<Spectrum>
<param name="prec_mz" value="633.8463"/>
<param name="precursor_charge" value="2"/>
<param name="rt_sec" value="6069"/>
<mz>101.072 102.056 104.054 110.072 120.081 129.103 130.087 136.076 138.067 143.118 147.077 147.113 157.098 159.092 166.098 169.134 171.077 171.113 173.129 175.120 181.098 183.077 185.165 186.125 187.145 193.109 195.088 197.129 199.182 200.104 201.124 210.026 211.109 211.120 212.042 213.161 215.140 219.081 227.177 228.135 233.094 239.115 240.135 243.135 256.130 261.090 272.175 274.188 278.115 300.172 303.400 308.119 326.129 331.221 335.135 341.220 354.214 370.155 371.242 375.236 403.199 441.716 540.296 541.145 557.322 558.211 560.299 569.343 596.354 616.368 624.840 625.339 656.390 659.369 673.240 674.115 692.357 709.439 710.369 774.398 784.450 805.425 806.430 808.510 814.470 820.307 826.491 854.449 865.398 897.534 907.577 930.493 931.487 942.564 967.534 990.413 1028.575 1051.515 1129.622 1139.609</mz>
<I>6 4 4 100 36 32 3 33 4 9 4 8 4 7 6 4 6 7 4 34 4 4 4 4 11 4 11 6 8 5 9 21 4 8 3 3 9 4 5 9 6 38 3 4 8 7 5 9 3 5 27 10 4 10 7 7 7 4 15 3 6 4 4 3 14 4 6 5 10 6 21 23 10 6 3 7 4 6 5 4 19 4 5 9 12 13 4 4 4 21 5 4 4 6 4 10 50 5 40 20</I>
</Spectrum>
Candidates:
  HTMLQVWPVR [0.99]
Mods: none | Calculated mass: 1265.6703 Da | Intensity explained: 46% | Backbone bonds with an ion: 9 of 9 | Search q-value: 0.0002 | Precursor neutral mass: 1265.678 Da
Fragment annotation:
175.12	y1
274.19	y2
371.24	y3
557.32	y4
656.39	y5
784.45	y6
897.53	y7
1028.58	y8
1129.62	y9
239.12	b2
370.16	b3
710.37	b6
354.21	y3-NH3
540.30	y4-NH3
692.36	b6-H2O
211.12	a2
624.84	parent-H2O++
169.13	PV-CO internal
197.13	PV internal
228.14	QV internal
233.09	TM internal
341.22	LQV internal
101.07	Q immonium
104.05	M immonium
110.07	H immonium
159.09	W immonium
625.34	parent-H2O++ M+1

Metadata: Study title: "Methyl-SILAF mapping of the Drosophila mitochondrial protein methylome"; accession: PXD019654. Material from Drosophila melanogaster was analysed. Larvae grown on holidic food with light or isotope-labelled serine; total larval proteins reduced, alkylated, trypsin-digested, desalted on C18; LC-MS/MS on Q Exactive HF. enzyme=trypsin. The method of fragmentation was HCD.